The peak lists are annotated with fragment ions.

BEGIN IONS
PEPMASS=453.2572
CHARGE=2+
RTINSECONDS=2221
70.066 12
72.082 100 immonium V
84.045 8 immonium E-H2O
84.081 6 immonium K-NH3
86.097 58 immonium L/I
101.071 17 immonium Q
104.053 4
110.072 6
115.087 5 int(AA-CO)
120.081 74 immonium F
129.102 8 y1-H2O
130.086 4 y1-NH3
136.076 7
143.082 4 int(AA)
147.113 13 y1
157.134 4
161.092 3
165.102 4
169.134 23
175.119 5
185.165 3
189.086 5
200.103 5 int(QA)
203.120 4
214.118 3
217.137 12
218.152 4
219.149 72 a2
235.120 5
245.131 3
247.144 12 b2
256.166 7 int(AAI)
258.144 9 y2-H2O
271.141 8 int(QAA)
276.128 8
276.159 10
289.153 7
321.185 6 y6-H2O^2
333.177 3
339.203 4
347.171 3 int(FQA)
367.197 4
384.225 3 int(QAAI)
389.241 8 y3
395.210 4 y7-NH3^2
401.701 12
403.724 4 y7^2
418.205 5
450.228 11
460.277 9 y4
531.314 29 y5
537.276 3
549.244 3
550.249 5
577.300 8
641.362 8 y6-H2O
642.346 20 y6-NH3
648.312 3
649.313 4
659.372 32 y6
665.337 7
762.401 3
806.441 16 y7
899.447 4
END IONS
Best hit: VFQAAIEK
Reliability: near certain, 99%
Also possible: none close
Modified residues: none | Monoisotopic mass: 904.5018 Da | Measured neutral mass: 904.500 Da | Residues the ladder does not order: I6-E7

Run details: Organism of origin: Methylocystis hydrogenophila. The sample: strain: SC2; material: cells. Enzyme used for proteolysis: trypsin. Acquired on Q Exactive.